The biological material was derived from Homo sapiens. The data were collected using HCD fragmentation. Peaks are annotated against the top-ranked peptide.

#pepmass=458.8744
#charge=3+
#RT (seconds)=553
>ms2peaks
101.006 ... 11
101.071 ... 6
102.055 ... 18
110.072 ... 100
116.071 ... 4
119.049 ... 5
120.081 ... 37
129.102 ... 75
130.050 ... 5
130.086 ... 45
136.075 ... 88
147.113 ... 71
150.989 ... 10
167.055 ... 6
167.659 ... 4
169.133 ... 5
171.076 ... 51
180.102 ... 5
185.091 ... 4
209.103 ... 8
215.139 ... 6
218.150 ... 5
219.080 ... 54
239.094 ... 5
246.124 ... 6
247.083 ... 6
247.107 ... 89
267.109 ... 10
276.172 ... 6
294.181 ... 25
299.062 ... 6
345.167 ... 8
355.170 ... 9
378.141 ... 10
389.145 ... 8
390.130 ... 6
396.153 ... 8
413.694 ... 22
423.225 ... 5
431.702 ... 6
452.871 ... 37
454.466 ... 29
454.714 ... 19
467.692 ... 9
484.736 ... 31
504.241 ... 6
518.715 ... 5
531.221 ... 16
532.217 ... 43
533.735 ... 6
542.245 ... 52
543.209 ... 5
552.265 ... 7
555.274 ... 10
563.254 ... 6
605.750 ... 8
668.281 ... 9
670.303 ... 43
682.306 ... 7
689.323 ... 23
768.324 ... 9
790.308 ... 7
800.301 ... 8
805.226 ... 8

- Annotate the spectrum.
  101.07 a1, 102.06 immonium E, 110.07 immonium H, 120.08 immonium F, 129.10 y1-H2O, 130.09 y1-NH3, 136.08 immonium Y, 147.11 y1, 209.10 internal-AH, 267.11 internal-HE, 276.17 y2-H2O, 294.18 y2, 345.17 y5^2, 378.14 internal-HEE-H2O, 389.15 b3-H2O, 390.13 b3-NH3, 396.15 internal-HEE, 413.69 y6^2, 423.23 y3, 452.87 precursor-H2O^3, 467.69 b8-H2O^2, 484.74 y8^2, 531.22 b5-H2O, 532.22 b9-H2O^2, 533.74 y9-NH3^2, 542.25 y9^2, 552.27 y4, 605.75 b10-H2O^2, 668.28 b6-H2O, 689.32 y5

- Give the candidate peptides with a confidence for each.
  QYDAAHHEEFK
Confidence: high, 99%

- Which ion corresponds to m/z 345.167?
  m/z 345.167 is y5^2: the last 5 residues (HEEFK), charge 2+.